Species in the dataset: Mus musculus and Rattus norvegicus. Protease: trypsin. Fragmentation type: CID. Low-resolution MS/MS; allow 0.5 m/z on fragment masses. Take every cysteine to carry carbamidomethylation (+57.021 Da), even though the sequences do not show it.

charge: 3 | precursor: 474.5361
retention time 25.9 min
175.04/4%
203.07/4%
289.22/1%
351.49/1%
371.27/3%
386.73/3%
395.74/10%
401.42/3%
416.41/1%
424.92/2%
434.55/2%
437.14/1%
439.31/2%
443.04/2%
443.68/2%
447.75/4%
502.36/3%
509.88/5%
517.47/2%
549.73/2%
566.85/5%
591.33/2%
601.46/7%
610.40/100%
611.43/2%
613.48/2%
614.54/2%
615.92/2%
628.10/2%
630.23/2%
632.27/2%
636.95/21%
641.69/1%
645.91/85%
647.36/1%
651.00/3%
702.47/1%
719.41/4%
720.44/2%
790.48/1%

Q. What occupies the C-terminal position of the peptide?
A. Lysine, symbol K.

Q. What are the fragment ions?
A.
y3: 371.27
y4: 502.36
y5: 630.23
y6++: 395.74
y8++: 509.88
y9++: 566.85
y10++: 610.40
y11++: 645.91
b2: 203.07
y6-H2O++: 386.73
y10-H2O++: 601.46
y11-H2O++: 636.95
a2: 175.04

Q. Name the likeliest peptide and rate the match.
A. MASNLDCQMSHK
Reliability: firm, 99%

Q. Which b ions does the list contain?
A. b2.

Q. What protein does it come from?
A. RIKEN cDNA D430041D05 gene (D430041D05Rik, A0A2R8VKG2, Mus musculus), residues 1066 to 1077 (not unique: other genes encoding it, 2).

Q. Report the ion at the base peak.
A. The peak at m/z 610.40 is the ion y10++, which here means the last 10 residues (SNLDCQMSHK), charge 2+.